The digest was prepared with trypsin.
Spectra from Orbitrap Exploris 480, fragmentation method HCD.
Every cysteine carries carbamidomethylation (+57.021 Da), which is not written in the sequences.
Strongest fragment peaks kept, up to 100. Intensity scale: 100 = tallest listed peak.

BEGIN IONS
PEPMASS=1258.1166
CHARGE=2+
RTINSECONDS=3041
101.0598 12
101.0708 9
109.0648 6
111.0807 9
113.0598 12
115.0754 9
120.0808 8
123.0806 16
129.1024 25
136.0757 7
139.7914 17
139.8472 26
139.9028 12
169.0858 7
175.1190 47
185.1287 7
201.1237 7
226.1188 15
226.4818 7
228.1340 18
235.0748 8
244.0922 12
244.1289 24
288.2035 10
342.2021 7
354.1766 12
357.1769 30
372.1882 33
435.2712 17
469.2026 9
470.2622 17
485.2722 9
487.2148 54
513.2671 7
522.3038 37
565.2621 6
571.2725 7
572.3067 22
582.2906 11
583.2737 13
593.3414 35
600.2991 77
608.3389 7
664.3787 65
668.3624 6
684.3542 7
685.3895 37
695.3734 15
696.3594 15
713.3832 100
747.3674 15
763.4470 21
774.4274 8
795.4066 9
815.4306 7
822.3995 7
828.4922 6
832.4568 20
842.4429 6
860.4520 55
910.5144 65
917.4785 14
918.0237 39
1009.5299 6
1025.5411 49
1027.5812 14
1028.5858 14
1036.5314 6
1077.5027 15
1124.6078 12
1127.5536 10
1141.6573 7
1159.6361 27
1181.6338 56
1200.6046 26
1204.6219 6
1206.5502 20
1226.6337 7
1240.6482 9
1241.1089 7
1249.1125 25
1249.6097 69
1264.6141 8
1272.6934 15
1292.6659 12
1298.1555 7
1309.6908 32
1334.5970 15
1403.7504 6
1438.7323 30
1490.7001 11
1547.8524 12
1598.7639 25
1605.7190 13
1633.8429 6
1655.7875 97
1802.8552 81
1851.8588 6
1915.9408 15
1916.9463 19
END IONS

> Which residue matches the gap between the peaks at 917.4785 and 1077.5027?
gap=160.0242; residue=cysteine (C) with carbamidomethylation; residue mass=160.0306

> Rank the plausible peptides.
#1 DKQDLIFGCEQGVDFVAASFIR, probability 0.99

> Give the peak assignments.
713.3832 [b6], 1655.7875 [y15], 1802.8552 [y16], 600.2991 [b5], 1249.6097 [prec-NH3++], 664.3787 [y6], 910.5144 [y8], 1181.6338 [y11], 860.4520 [b7], 487.2148 [b4], 1025.5411 [y9], 175.1190 [y1], 522.3038 [y4], 685.3895 [a6], 593.3414 [y5], 372.1882 [b3], 1309.6908 [y12], 357.1769 [int. QDL], 1438.7323 [y13], 1200.6046 [y21++], 1249.1125 [prec-H2O++], 1598.7639 [y14], 244.1289 [b2], 572.3067 [a5], 763.4470 [y7], 1206.5502 [b10], 832.4568 [a7], 1916.9463 [y17 iso1], 470.2622 [int. QDLI], 435.2712 [y3], 695.3734 [b6-H2O], 226.1188 [b2-H2O], 1077.5027 [b9], 696.3594 [b6-NH3], 1334.5970 [b11], 1915.9408 [y17], 917.4785 [b8], 583.2737 [b5-NH3], 1605.7190 [b14], 244.0922 [int. QD], 1292.6659 [y12-NH3], 354.1766 [b3-H2O], 1124.6078 [y10], 582.2906 [b5-H2O], 1490.7001 [b13], 1127.5536 [y20-H2O++], 288.2035 [y2], 485.2722 [int. KQDL], 469.2026 [b4-H2O], 101.0708 [immonium Q], 120.0808 [immonium F], 342.2021 [int. DLI], 1851.8588 [b16], 842.4429 [b7-H2O]